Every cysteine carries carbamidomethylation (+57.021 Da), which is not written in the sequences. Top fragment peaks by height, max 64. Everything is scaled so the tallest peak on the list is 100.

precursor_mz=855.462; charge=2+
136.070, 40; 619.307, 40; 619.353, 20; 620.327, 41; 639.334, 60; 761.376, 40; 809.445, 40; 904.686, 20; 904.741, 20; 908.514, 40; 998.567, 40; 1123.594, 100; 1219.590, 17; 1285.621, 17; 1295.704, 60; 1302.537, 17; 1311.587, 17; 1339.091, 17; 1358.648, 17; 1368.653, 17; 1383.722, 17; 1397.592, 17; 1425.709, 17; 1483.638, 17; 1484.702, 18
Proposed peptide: GILMTASQVVTYDIAK (90%)
Mods: none
Molecular formula: C76H128N18O24S
Calculated mass: 1708.9070 Da
Share of listed intensity explained: 39%
Labelled peaks:
136.070, 40 unassigned; 619.307, 40 unassigned; 619.353, 20 unassigned; 620.327, 41 unassigned; 639.334, 60 y(12)-H2O++; 761.376, 40 unassigned; 809.445, 40 y(7)+; 904.686, 20 unassigned; 904.741, 20 unassigned; 908.514, 40 y(8)+; 998.567, 40 unassigned; 1123.594, 100 y(10)+; 1219.590, 17 unassigned; 1285.621, 17 unassigned; 1295.704, 60 y(12)+; 1302.537, 17 unassigned; 1311.587, 17 unassigned; 1339.091, 17 unassigned; 1358.648, 17 unassigned; 1368.653, 17 unassigned; 1383.722, 17 unassigned; 1397.592, 17 unassigned; 1425.709, 17 unassigned; 1483.638, 17 unassigned; 1484.702, 18 unassigned

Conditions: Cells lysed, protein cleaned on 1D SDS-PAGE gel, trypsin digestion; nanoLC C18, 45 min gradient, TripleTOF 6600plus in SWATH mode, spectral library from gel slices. Protein cleavage by trypsin. Mass spectrometer: TripleTOF 6600+.